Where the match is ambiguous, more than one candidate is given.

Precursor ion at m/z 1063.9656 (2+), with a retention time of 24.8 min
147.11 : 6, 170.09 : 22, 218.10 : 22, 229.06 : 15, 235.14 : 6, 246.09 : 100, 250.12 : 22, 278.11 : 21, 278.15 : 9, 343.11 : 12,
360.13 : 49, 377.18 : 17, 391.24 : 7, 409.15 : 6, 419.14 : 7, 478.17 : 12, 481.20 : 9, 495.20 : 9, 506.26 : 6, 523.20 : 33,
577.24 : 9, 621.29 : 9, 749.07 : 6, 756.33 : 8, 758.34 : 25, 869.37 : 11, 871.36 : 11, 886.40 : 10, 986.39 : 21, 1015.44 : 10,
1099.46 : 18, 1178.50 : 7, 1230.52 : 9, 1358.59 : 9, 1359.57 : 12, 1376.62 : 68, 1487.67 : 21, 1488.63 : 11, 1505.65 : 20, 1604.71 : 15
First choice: NMNYVEPTYEQHDDIMK (0.99)
Modified residues: none | Monoisotopic mass: 2125.9085 Da | Precursor error: +3.8 ppm | Explained intensity: 83% | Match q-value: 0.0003 | Measured neutral mass: 2125.917 Da | Order taken from the database: N1-M2, P7-T8
Peak annotations:
147.11 : 6 (y_1), 170.09 : 22 (unassigned), 218.10 : 22 (a_2), 229.06 : 15 (b_2-NH3), 235.14 : 6 (unassigned), 246.09 : 100 (b_2), 250.12 : 22 (internal-NY-CO), 278.11 : 21 (internal-NY), 278.15 : 9 (y_2), 343.11 : 12 (b_3-NH3),
360.13 : 49 (b_3), 377.18 : 17 (internal-NYV), 391.24 : 7 (y_3), 409.15 : 6 (internal-MNY), 419.14 : 7 (unassigned), 478.17 : 12 (unassigned), 481.20 : 9 (internal-HDDI), 495.20 : 9 (a_4), 506.26 : 6 (y_4), 523.20 : 33 (b_4),
577.24 : 9 (unassigned), 621.29 : 9 (y_5), 749.07 : 6 (unassigned), 756.33 : 8 (internal-PTYEQH), 758.34 : 25 (y_6), 869.37 : 11 (y_7-NH3), 871.36 : 11 (unassigned), 886.40 : 10 (y_7), 986.39 : 21 (unassigned), 1015.44 : 10 (y_8),
1099.46 : 18 (unassigned), 1178.50 : 7 (y_9), 1230.52 : 9 (unassigned), 1358.59 : 9 (y_11-H2O), 1359.57 : 12 (y_11-NH3), 1376.62 : 68 (y_11), 1487.67 : 21 (y_12-H2O), 1488.63 : 11 (b_12-H2O), 1505.65 : 20 (y_12), 1604.71 : 15 (y_13)

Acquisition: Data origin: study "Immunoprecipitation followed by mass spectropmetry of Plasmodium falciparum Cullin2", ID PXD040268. The analysed material came from Plasmodium falciparum 3D7. Conditions of this sample: material: asexual blood-stage parasites (saponin-isolated); genotype: PfCullin-2-cDDHA knock-in (HA-tagged); treatment: bait PfCullin-2-HA; extract: anti-HA immunoprecipitate. Proteins were cut into peptides with trypsin. The instrument was Q Exactive HF, and the fragmentation method was HCD.